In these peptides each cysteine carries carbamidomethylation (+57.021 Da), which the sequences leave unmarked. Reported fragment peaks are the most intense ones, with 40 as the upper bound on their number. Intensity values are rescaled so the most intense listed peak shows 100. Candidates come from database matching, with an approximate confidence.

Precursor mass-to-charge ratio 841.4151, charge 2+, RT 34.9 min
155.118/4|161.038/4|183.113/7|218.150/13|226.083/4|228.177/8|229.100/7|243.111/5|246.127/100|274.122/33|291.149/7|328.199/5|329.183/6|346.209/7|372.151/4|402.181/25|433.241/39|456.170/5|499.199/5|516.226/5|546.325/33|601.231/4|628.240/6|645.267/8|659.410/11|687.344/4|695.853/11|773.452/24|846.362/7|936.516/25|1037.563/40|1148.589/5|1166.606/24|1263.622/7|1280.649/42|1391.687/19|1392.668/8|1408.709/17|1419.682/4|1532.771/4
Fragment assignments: y2 218.150, internal-QN 243.111, a2 246.127, b2 274.122, y3-H2O 328.199, y3-NH3 329.183, y3 346.209, internal-QNE 372.151, b3 402.181, y4 433.241, b4-NH3 499.199, b4 516.226, y5 546.325, b5-NH3 628.240, b5 645.267, y6 659.410, y12-H2O 2+ 695.853, y7 773.452, y8 936.516, y9 1037.563, y10-H2O 1148.589, y10 1166.606, y11-NH3 1263.622, y11 1280.649, y12-NH3 1391.687, y12 1408.709
What it could be:
1. CLQNETYNILSQAK	0.99
Molecular formula: C71H116N20O25S | Monoisotopic mass: 1680.8141 Da | Error: +0.9 ppm | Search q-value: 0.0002 | Protein: Acrosin-binding protein (ACRBP, A0A9L0R2I4) | Location: 642-655 | Organism: Equus caballus | Precursor neutral mass: 1680.816 Da | Residues the ladder does not order: C1-L2, A13-K14

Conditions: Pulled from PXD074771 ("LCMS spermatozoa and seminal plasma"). The sample originates from Equus caballus. Experimental condition: material: spermatozoa (semen pellet). The enzyme used for digestion was trypsin. Spectra from Q Exactive HF, fragmentation method HCD.